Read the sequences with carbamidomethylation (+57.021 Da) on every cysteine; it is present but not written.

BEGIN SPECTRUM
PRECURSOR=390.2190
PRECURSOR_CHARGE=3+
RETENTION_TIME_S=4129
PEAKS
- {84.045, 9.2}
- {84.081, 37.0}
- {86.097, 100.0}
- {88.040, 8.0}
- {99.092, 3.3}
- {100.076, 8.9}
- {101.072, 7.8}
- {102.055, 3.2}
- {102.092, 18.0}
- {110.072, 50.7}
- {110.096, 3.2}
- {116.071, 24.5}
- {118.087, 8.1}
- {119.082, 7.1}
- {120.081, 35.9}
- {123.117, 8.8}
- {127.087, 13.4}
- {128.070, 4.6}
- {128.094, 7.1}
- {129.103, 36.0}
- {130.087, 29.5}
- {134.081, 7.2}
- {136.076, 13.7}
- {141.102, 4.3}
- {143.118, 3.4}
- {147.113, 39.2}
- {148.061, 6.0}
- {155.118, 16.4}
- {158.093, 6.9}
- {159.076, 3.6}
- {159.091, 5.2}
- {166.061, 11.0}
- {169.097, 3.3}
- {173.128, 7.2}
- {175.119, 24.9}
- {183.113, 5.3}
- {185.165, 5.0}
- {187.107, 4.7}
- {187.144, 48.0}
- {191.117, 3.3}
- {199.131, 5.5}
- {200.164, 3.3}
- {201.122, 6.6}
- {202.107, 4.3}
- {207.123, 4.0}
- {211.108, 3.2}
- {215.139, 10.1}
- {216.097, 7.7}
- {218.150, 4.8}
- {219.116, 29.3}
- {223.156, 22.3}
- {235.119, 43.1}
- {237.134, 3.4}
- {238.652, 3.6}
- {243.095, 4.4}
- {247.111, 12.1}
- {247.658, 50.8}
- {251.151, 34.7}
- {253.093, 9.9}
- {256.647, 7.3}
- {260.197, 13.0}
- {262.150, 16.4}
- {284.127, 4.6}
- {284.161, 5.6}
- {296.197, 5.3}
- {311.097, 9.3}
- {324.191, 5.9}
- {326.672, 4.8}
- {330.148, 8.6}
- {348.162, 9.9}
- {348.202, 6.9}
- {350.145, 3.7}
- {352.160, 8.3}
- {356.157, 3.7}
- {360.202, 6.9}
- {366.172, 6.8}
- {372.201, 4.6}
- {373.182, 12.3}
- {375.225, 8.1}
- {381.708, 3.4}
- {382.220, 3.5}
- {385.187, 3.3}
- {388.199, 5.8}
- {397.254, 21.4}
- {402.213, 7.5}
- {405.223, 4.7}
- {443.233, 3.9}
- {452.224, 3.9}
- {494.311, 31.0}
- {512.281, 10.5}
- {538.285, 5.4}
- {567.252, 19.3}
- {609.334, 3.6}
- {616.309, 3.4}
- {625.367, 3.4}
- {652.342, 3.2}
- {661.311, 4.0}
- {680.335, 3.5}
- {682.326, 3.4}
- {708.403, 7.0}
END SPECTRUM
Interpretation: M(+15.99)VTIVDPHIK, probability 99%
Matched intensity: 43%
From protein: Glucosidase II subunit alpha (aagr-3, Q20239)
Precursor neutral mass: 1167.635 Da
Peak labels: L/I immonium (86.097) | y4++ (247.658) | H immonium (110.072) | y1 (147.113) | K-NH3 immonium (84.081) | y1-H2O (129.103) | y4 (494.311) | y1-NH3 (130.087) | a2 (219.116) | y3 (397.254) | y2 (260.197) | b2 (247.111) | b3 (348.162) | b3-H2O (330.148) | D immonium (88.040) | y6 (708.403) | internal PHI (348.202) | b3-CH4SO (284.161) | y3++ (199.131) | b2-CH4SO (183.113) | b4-H2O (443.233) | internal DPH (350.145) | y5 (609.334)

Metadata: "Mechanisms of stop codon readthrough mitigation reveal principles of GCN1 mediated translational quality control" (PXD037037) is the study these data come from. Species in the dataset: Caenorhabditis elegans and Homo sapiens. Proteins were proteolysed with trypsin. Instrument: Q Exactive HF (fragmentation by HCD).